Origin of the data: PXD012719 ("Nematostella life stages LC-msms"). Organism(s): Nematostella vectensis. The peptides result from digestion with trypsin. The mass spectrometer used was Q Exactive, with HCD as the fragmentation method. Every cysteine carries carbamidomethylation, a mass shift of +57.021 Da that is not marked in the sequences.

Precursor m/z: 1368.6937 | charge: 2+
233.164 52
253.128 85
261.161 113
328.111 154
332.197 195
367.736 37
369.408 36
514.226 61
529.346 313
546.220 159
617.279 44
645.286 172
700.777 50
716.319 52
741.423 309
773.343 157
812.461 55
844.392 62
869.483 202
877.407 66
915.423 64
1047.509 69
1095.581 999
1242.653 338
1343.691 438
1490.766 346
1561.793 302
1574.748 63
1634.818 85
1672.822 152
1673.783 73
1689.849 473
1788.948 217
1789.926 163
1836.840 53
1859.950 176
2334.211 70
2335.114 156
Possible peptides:
1. IFAAPDDFAVQAFTFPEGAPDGILAR (prob. 0.99)
Precursor error: +4.9 ppm | Intensity explained: 80% | Cleavages seen: 14 of 25 | Organism: Nematostella vectensis | Observed mass: 2735.373 Da | Order taken from the database: I1-F2, A4-F8, P16-E17, P20-D21, G22-R26
Ions assigned: a2 (233.164) | b2 (261.161) | internal-PDD (328.111) | b3 (332.197) | y5 (529.346) | internal-PDDFA (546.220) | internal-PDDFAV (645.286) | y7 (741.423) | y8 (812.461) | y9 (869.483) | b8 (877.407) | b10 (1047.509) | y11 (1095.581) | y12 (1242.653) | y13 (1343.691) | y14 (1490.766) | y15 (1561.793) | y16-17 (1672.822) | y16 (1689.849) | y17 (1788.948) | y18 (1859.950)